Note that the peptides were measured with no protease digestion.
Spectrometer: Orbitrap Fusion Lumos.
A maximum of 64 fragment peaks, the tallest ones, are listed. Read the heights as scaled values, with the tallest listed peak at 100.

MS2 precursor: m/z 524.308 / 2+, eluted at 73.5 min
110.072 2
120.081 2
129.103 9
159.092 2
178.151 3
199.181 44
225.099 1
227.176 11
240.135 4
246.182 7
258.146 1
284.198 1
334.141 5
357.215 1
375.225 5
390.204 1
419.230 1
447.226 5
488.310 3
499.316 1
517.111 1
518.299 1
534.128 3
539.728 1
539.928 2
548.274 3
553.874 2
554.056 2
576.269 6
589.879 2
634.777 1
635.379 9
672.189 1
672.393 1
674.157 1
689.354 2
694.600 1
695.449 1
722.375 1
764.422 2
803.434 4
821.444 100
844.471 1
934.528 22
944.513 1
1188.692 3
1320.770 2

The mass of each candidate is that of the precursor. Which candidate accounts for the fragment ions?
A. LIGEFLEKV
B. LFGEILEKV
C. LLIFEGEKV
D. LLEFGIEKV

It is A, LIGEFLEKV. b and y ions matched to peaks: 9 for A, 5 for B, 5 for C and 6 for D.

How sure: very high, 99%
Peak identities:
  821.444 y7
  199.181 a2
  934.528 y8
  227.176 b2
  635.379 y5
  246.182 y2
  334.141 internal GEF
  447.226 internal IGEF
  375.225 y3
  803.434 y7-H2O
  240.135 internal EK-H2O
  488.310 y4
  764.422 y6
  120.081 F immonium
  284.198 b3
  258.146 internal EK
  357.215 y3-H2O
  518.299 internal FLEK
  390.204 internal EFL